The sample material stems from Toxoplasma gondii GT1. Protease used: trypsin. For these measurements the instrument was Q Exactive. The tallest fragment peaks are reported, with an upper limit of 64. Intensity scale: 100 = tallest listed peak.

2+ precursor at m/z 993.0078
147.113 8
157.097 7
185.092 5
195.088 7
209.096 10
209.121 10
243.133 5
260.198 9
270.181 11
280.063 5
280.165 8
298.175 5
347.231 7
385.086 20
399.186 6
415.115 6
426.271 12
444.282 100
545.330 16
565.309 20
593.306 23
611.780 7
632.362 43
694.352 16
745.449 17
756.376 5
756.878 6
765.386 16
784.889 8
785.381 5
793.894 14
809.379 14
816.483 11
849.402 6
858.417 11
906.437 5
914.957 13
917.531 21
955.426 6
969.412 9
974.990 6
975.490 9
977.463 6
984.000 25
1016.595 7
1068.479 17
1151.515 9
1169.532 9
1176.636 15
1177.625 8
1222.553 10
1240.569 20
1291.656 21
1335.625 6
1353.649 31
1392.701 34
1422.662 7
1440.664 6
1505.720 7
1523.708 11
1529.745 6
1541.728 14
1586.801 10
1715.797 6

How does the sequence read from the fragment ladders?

With m/z 993.0078 and charge 2+, the precursor has a neutral mass of 1984.001 Da.

y series, C-terminal end first, starting from the mass of water plus a proton (19.018):
y1 147.113: +128.095 = K
y2 260.198: +113.085 = L/I
y3 347.231: +87.033 = S
y4 444.282: +97.051 = P
y5 545.330: +101.048 = T
y6 632.362: +87.032 = S
y7 745.449: +113.087 = L/I
y8 816.483: +71.034 = A
y9 917.531: +101.048 = T
y10 1016.595: +99.064 = V
y11 1176.636: +160.041 = C(+57.02)
y12 1291.656: +115.020 = D
y13 1392.701: +101.045 = T
y15 1586.801: +194.100 = a gap (could be G + H, or P + P, in either order)
Gap from the last y ion to MH+: 398.21 = a stretch of undetermined residues

The b-ion series, read from the N-terminus, with a start of 1.007 (one proton):
b? 157.097: +156.090 = a gap (could be R, or G + V, in either order)
b? 270.181: +113.084 = L/I
b? 593.306: +323.125 = a gap (could be H + W, in either order)
b? 694.352: +101.046 = T
b? 809.379: +115.027 = D
b? 969.412: +160.033 = C(+57.02)
b? 1068.479: +99.067 = V
b? 1169.532: +101.053 = T
b? 1240.569: +71.037 = A
b? 1353.649: +113.080 = L/I
b? 1440.664: +87.015 = S
b? 1541.728: +101.064 = T

Across the two ladders, b 270.181 to the complement of y 1586.801: 129.03 = E

Together the steps give [156.090]LE[194.100]TDC(cam)VTALSTPSLK, with each open stretch written as its mass. Read L as L or I.

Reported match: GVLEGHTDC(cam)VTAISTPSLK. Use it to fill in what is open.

156.090 Da is GV, whose residues add up to 156.090.
194.100 Da is GH, whose residues add up to 194.080.
Its calculated mass is 1983.994 Da, and the precursor gives 1984.001.

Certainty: high
What each peak is:
y1 147.113
b2 157.097
int. PS 185.092
int. GH 195.088
int. LE 243.133
y2 260.198
b3 270.181
int. PSL-H2O 280.165
int. PSL 298.175
y3 347.231
y4-H2O 426.271
y4 444.282
y5 545.330
a6 565.309
b6 593.306
b12-H2O++ 611.780
y6 632.362
b7 694.352
y7 745.449
y14-H2O++ 756.376
y14-NH3++ 756.878
y14++ 765.386
y15-H2O++ 784.889
y15-NH3++ 785.381
y15++ 793.894
b8 809.379
y8 816.483
y16++ 858.417
y17-NH3++ 906.437
y17++ 914.957
y9 917.531
b9 969.412
precursor-H2O++ 984.000
y10 1016.595
b10 1068.479
b11-H2O 1151.515
b11 1169.532
y11 1176.636
b12-H2O 1222.553
b12 1240.569
y12 1291.656
b13-H2O 1335.625
b13 1353.649
y13 1392.701
b14-H2O 1422.662
b14 1440.664
b15-H2O 1523.708
b15 1541.728
y15 1586.801